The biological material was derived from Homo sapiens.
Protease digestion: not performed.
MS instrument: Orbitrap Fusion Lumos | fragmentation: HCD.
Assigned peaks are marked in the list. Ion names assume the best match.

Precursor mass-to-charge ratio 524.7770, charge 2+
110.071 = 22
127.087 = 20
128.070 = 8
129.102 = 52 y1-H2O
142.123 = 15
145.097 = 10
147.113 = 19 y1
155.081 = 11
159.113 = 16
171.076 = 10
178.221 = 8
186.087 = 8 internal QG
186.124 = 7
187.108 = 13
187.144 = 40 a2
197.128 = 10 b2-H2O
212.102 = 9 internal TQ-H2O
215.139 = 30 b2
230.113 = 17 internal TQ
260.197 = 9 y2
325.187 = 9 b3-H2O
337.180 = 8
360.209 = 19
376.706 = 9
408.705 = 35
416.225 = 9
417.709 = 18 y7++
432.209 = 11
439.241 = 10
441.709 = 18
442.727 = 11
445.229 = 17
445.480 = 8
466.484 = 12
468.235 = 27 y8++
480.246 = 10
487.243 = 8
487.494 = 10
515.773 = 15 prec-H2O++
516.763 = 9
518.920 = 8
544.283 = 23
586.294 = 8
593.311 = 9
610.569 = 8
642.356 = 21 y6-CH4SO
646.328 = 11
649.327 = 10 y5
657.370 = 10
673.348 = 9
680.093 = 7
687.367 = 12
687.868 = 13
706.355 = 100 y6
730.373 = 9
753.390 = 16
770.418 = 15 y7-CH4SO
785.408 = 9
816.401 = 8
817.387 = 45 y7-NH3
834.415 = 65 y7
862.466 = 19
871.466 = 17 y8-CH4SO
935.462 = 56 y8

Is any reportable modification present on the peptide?
Yes, namely oxidation on M6.

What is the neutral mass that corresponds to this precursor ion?
A neutral mass of 1047.539 Da follows from (m/z − 1.00728) × 2.

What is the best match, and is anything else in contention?
ITQGNM(ox)QLK
Assignment confidence: confident